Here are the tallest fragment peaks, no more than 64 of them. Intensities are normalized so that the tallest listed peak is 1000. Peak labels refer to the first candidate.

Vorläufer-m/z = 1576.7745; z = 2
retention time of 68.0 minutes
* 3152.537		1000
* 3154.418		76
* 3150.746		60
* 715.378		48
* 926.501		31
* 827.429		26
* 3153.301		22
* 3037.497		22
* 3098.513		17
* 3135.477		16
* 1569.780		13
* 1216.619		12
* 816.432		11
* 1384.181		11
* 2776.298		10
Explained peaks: 715.38 = y6 | 816.43 = y7 | 1216.62 = y11 | 3152.54 = precursor
Call: GILSMANSGPNTNGSQFFITEVATPWLDGK
ID confidence: 60%
Other possibilities: something else - 40%
Precursor neutral mass: 3151.534 Da

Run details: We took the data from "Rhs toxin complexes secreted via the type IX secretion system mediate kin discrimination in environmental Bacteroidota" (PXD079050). The analysed material came from Chryseobacterium nematophagum. Enzymatic digestion was performed using trypsin. Run on timsTOF HT.